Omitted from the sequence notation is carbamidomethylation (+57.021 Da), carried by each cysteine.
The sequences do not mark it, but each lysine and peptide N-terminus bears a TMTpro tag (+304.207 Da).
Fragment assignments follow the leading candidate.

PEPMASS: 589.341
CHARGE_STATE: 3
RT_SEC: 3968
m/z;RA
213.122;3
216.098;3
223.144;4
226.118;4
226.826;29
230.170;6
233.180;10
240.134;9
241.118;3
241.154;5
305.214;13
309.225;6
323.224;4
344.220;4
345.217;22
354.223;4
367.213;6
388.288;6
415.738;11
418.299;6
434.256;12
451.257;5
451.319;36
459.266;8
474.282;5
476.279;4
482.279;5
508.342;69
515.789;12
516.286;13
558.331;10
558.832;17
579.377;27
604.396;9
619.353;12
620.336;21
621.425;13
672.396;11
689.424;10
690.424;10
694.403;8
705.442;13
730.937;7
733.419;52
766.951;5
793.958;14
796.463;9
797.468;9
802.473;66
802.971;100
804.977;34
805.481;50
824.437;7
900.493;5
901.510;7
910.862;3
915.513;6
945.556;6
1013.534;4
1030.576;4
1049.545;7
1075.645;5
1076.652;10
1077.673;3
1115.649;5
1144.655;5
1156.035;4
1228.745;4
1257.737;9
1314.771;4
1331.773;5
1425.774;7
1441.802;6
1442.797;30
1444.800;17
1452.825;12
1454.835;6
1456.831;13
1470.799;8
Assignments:
451.32,y1
508.34,y2
579.38,y3
354.22,y4++
434.26,b1
620.34,b2
733.42,b3
901.51,b5
689.42,y4-H2O
240.13,internal-PAA
305.21,cleaved tag
Potential peptides:
1. EWLPAASQAGK [99%]
Modifications: only the fixed ones
Elemental formula: C68[13C]14H130N16[15N]4O22
Calculated mass: 1765.0020 Da
Cleavages seen: 8 of 10
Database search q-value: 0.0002
Observed mass: 1765.001 Da

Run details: The digestion used trypsin. What were the spectra measured on? Orbitrap Fusion Lumos.